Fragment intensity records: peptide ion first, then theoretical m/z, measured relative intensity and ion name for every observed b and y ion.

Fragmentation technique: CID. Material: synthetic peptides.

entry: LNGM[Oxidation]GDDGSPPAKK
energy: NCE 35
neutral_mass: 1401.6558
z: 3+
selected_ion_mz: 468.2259
Mz: [228.134,270.679,314.195,342.706,400.219,432.191,443.298,486.243,540.350,559.761,588.272,604.240,627.382,628.782,645.293,684.404,719.266,776.288,863.320]
abundance: [1111,1777,111,1222,2111,444,889,1111,2111,778,10000,333,1444,1222,3333,333,333,222,222]
ion: ["b2","y5^2+","y6^2+","y7^2+","y8^2+","b4","y4","y10^2+","y5","y11^2+","y12^2+","b6","y6","b13^2+","y13^2+","y7","b7","b8","b9"]

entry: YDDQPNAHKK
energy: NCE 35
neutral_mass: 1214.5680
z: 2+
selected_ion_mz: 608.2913
Mz: [275.208,279.098,347.703,394.124,412.267,469.246,483.304,522.183,526.760,535.239,597.347,694.399,733.279,804.316,822.458,937.485,941.375,1052.512,1069.470]
abundance: [700,2000,400,4199,3101,6499,700,2100,2100,900,700,10000,100,900,1300,1300,1500,500,1801]
ion: ["y2","b2","y6^2+","b3","y3","y8^2+","y4","b4","y9^2+","b9^2+","y5","y6","b6","b7","y7","y8","b8","y9","b9"]

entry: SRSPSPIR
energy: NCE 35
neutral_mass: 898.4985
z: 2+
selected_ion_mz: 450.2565
Mz: [175.119,236.648,244.140,258.132,285.174,288.203,306.659,328.690,331.172,363.201,385.256,406.741,428.225,472.288,515.257,569.341,656.373,725.394]
abundance: [7617,476,1666,476,476,1190,1428,476,1666,1190,2142,714,10000,238,2142,4285,7144,8809]
ion: ["y1","y4^2+","b2","b5^2+","y5^2+","y2","b6^2+","y6^2+","b3","b7^2+","y3","y7^2+","b4","y4","b5","y5","y6","b7"]

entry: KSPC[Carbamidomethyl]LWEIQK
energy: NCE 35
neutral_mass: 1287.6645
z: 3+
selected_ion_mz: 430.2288
Mz: [147.113,157.097,194.631,216.134,237.112,259.153,275.171,293.655,313.187,352.192,386.694,388.255,408.734,451.215,473.218,488.750,507.758,517.298,537.276,571.787,580.792,586.302,703.377,772.381,816.461,901.424,1014.508]
abundance: [1700,400,200,600,1100,400,700,4500,200,6099,8999,3601,1300,2600,7002,200,1700,10000,1200,4700,1000,5601,9199,800,700,300,600]
ion: ["y1","b3^2+","y3^2+","b2","b4^2+","y4^2+","y2","b5^2+","b3","y5^2+","b6^2+","y3","y6^2+","b7^2+","b4","y7^2+","b8^2+","y4","y8^2+","b9^2+","y9^2+","b5","y5","b6","y6","b7","b8"]

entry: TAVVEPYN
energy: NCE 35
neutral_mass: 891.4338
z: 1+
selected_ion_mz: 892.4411
Mz: [296.124,371.229,393.177,500.271,522.219,597.324,621.288,720.356,760.388,791.393]
abundance: [700,200,10000,1600,1899,300,1700,900,2700,200]
ion: ["y2","b4","y3","b5","y4","b6","y5","y6","b7","y7"]